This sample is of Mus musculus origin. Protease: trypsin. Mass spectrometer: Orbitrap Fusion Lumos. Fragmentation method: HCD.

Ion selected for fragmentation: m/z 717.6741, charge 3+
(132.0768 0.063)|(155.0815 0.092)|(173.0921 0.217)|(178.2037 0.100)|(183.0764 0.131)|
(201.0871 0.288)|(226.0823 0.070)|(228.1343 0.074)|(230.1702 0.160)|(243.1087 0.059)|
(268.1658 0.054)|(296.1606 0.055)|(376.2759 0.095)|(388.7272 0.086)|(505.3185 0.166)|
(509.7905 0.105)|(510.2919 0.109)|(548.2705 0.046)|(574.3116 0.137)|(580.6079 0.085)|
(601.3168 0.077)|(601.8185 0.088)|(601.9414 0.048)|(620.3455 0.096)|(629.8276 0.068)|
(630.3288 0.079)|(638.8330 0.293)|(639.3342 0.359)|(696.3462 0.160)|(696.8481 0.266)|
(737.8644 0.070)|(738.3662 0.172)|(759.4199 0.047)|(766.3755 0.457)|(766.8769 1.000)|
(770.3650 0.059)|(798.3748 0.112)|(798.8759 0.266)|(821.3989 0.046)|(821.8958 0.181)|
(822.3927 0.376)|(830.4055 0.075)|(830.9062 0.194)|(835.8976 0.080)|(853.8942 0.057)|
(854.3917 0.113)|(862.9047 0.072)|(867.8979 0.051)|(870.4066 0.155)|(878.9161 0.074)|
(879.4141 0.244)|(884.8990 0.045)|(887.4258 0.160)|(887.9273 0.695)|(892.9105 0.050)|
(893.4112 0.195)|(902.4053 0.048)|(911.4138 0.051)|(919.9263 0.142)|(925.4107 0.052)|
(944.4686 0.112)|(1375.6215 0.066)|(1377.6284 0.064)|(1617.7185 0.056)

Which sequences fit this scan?
EAINQGM(ox)DEELERDEK(tmt), probability 99%

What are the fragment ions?
766.38 -> y11-CH4SO^2, 639.33 -> y8^2 13C, 638.83 -> y8^2, 201.09 -> b2, 696.85 -> y9^2 13C, 173.09 -> a2, 505.32 -> y2, 696.35 -> y9^2, 230.17 -> cleaved tag, 574.31 -> y7^2, 183.08 -> b2-H2O, 854.39 -> y12-NH3^2 13C, 798.37 -> y11^2, 510.29 -> y6^2 13C, 509.79 -> y6^2, 620.35 -> y3, 376.28 -> y1, 388.73 -> y4^2, 630.33 -> y8-H2O^2 13C, 629.83 -> y8-H2O^2, 853.89 -> y12-NH3^2, 296.16 -> b3-H2O, 759.42 -> y4-NH3

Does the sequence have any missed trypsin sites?
Missed cleavages: 1; C-terminal to R13.

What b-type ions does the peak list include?
b2.

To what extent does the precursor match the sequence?
The theoretical m/z is 717.6740, which gives an error of +0.2 ppm.